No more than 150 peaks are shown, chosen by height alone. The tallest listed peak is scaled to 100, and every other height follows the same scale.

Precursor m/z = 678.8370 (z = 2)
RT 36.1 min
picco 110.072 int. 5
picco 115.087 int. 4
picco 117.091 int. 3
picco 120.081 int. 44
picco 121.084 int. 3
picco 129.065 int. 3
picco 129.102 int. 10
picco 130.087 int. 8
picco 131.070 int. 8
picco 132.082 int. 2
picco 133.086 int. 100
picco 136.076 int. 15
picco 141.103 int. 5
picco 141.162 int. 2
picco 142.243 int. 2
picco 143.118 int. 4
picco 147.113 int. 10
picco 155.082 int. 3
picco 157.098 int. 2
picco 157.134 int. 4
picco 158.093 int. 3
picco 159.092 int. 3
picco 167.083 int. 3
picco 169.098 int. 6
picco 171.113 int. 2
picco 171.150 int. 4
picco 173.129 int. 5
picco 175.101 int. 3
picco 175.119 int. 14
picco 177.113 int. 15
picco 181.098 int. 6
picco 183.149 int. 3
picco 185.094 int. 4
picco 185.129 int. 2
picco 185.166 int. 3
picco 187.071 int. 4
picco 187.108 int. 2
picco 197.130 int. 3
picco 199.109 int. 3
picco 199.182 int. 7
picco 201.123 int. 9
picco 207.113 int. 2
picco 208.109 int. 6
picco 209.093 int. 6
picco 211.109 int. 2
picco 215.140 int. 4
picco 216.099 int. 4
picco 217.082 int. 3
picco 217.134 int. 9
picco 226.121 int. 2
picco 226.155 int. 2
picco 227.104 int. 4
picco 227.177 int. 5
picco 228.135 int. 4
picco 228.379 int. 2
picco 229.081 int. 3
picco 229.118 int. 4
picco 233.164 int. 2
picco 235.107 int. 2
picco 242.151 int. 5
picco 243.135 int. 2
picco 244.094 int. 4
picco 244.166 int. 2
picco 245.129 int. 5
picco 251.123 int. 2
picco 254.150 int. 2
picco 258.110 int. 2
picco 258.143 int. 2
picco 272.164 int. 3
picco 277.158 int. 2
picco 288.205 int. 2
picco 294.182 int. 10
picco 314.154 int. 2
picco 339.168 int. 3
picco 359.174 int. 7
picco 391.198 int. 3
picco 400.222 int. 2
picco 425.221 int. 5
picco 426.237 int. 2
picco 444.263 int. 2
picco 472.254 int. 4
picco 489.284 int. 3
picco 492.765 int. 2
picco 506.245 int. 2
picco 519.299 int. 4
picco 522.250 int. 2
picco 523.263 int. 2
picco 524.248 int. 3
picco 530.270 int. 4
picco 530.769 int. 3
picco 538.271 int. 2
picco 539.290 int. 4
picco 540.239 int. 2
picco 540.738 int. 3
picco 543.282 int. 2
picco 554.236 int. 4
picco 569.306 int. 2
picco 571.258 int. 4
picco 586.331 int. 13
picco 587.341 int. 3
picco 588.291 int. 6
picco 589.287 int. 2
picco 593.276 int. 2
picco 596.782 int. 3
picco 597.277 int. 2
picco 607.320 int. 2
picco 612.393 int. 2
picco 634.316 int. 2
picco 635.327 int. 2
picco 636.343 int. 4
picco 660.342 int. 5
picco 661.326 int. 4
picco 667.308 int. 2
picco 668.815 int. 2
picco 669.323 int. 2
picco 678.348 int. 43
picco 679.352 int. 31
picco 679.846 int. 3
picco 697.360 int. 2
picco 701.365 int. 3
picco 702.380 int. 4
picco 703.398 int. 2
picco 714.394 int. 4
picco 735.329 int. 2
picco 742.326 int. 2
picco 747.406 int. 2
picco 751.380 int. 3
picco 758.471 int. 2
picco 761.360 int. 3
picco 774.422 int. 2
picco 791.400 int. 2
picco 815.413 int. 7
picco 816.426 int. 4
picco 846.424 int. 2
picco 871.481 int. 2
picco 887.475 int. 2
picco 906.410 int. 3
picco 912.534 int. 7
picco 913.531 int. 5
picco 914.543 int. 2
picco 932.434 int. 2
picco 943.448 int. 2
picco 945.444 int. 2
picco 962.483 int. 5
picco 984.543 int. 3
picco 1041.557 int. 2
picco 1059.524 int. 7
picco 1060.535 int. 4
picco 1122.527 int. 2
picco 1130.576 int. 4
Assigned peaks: {"147.113": "y1+ +K", "294.182": "y2+ +F", "425.221": "y3+ +M", "588.291": "y4+ +Y", "701.365": "y5+ +L", "815.413": "y6+ +N", "962.483": "y7+ +F", "1059.524": "y8+ +P", "530.270": "y8++", "1130.576": "y9+ +A", "227.104": "b2+ +EP", "129.102": "y1-H2O+", "130.087": "y1-NH3+", "277.158": "y2-NH3+", "571.258": "y4-NH3+", "945.444": "y7-NH3+", "209.093": "b2-H2O+", "524.248": "b5-H2O+", "751.380": "b7-H2O+", "199.109": "a2+", "359.174": "int PFN", "391.198": "int NLY", "472.254": "int PFNL", "538.271": "int FNLY", "120.081": "imm F", "136.076": "imm Y", "121.084": "imm F M+1", "530.769": "y8++ M+1", "1060.535": "y8+ M+1"}
Leading candidate: EPAPFNLYMFK
Match confidence: secure, 99%
Modified residues: none; Intensity explained: 25%; Backbone bonds with an ion: 9 of 10; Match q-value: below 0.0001; Neutral mass: 1355.659 Da

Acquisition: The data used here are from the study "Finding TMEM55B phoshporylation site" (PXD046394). Biological source: Homo sapiens. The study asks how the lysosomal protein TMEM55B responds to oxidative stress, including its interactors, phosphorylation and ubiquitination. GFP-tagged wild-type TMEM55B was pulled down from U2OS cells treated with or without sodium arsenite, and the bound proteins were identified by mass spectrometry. Proteolysis: trypsin. Instrument = Orbitrap Fusion Lumos; fragmentation = HCD.